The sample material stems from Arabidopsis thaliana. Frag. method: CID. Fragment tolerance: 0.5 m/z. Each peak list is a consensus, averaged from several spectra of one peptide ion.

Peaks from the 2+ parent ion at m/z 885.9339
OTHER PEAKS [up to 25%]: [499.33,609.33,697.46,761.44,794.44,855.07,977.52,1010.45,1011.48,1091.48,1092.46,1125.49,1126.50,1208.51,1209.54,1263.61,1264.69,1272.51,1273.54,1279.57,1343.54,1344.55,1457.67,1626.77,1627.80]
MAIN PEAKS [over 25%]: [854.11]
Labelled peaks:
y4: 609.33
y6 +NA: 794.44
y8 +ES: 1010.45
y9 +D: 1125.49
y10 +M[+15.9949]: 1272.51
y11 +A: 1343.54
b4: 499.33
b6 +M[+15.9949]D: 761.44
b8 +ES: 977.52
b9 +N: 1091.48
b11 +AT: 1263.61
y8 isotope: 1011.48
b9 isotope: 1092.46
y9 isotope: 1126.50
b11 isotope: 1264.69
y10 isotope: 1273.54
y11 isotope: 1344.55
Best candidate: [+144.1021]-GILAM[+15.9949]DESNATC[+57.0215]GK[+144.1021] (high)
Modified residues: an iTRAQ 4-plex tag on the N-terminus, oxidation on M5, carbamidomethylation on C12 and an iTRAQ 4-plex tag on K14; Explained intensity: 38%; Source protein: Fructose-bisphosphate aldolase 2, chloroplastic (FBA2, Q944G9); Protein's organism: Arabidopsis thaliana; Stretches of unproven order: G1-L3, E7-S8, C12-K14